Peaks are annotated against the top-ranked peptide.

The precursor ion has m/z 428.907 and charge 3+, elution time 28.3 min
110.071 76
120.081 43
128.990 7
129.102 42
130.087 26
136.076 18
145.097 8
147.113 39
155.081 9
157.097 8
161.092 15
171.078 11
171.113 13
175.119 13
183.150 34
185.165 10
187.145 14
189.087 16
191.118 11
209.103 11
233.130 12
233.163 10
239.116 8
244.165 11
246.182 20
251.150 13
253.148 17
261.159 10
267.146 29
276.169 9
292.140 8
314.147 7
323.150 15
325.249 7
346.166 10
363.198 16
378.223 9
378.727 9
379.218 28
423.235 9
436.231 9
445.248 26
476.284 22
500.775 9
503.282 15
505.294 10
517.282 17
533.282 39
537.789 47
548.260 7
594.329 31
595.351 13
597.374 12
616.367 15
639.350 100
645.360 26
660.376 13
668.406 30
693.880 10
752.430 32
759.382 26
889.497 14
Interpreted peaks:
y1	175.119
y2	276.169
y3	363.198
y4	476.284
y5	639.350
y6	752.430
y7	889.497
y7²⁺	445.248
y9²⁺	537.789
y10²⁺	594.329
b5	533.282
b5²⁺	267.146
a2	183.150
precursor-NH3³⁺	423.235
internal-ST-CO	161.092
internal-ST-H2O	171.078
internal-IG	171.113
internal-ST	189.087
internal-HI	251.150
internal-IGQH	436.231
imm H	110.071
imm Y	136.076
Best hit: PIGQHIYLSTR (confidence 0.99)
Mods: none; Chemical formula: C58H93N17O16; Explained intensity: 49%; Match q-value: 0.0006; Organism: Mus musculus; Precursor neutral mass: 1283.699 Da; Peptide ends: one end was not made by the enzyme; Order not shown by the fragments: G3-Q4

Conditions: Organism of origin: Mus musculus. Nuclear/cytoplasmic protein kit extraction, sonication, acetone precipitation, trypsin digestion, DTT/IAA; nanoLC (EASY-nLC 1200, 25 cm C18, 90 min gradient) on Orbitrap Exploris 480 with FAIMS (-45/-65 V), DDA top-25 HCD. Recorded for this sample: material: primary myoblasts; genotype: floxed control (Tnf flox); time: 2 days differentiation; extract: cytoplasmic protein fraction. Digested with trypsin. The fragmentation method was HCD, and the measurements were made on Orbitrap Exploris 480.